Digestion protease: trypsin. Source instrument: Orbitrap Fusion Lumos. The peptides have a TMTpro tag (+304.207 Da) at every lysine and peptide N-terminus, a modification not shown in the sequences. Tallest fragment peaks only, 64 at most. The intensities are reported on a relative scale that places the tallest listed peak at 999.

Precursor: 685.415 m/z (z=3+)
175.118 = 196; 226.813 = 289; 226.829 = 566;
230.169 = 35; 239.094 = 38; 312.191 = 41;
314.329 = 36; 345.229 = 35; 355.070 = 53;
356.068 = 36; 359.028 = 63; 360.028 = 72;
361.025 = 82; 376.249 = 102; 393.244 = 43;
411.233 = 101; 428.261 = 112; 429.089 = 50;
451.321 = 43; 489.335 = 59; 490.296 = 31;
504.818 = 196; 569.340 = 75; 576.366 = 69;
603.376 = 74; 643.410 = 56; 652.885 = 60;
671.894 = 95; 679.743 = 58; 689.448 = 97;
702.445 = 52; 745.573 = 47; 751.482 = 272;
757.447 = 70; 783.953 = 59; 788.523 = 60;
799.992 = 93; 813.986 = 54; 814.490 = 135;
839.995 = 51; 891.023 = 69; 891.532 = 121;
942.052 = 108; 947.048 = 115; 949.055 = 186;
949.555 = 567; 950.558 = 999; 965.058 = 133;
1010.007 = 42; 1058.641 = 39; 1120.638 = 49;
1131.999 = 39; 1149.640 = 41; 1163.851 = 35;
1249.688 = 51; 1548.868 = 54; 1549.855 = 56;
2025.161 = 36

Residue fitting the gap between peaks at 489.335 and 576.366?
The spacing of 87.031 matches serine (S), whose residue mass is 87.032.

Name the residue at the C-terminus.
Arginine (R)

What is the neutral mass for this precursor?
2053.223 Da; that is (m/z − 1.00728) times 3.

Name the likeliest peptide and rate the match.
AISLVEETRPLLPGVR
Posterior probability: 99%

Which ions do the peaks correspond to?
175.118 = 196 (y1); 226.813 = 289 (?); 226.829 = 566 (?);
230.169 = 35 (?); 239.094 = 38 (?); 312.191 = 41 (?);
314.329 = 36 (?); 345.229 = 35 (?); 355.070 = 53 (?);
356.068 = 36 (?); 359.028 = 63 (?); 360.028 = 72 (?);
361.025 = 82 (?); 376.249 = 102 (b1); 393.244 = 43 (?);
411.233 = 101 (y4-NH3); 428.261 = 112 (y4); 429.089 = 50 (?);
451.321 = 43 (?); 489.335 = 59 (b2); 490.296 = 31 (?);
504.818 = 196 (y9++); 569.340 = 75 (y10++); 576.366 = 69 (b3);
603.376 = 74 (?); 643.410 = 56 (?); 652.885 = 60 (?);
671.894 = 95 (?); 679.743 = 58 (precursor-NH3+++); 689.448 = 97 (b4);
702.445 = 52 (?); 745.573 = 47 (?); 751.482 = 272 (y7);
757.447 = 70 (b11++); 783.953 = 59 (?); 788.523 = 60 (b5);
799.992 = 93 (?); 813.986 = 54 (b12++); 814.490 = 135 (?);
839.995 = 51 (y15++); 891.023 = 69 (b14++); 891.532 = 121 (?);
942.052 = 108 (?); 947.048 = 115 (?); 949.055 = 186 (?);
949.555 = 567 (?); 950.558 = 999 (?); 965.058 = 133 (?);
1010.007 = 42 (?); 1058.641 = 39 (?); 1120.638 = 49 (y10-NH3);
1131.999 = 39 (?); 1149.640 = 41 (?); 1163.851 = 35 (?);
1249.688 = 51 (y11-NH3); 1548.868 = 54 (y14-NH3); 1549.855 = 56 (?);
2025.161 = 36 (?)

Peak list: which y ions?
y1, y4, y7, y9, y10 and y15.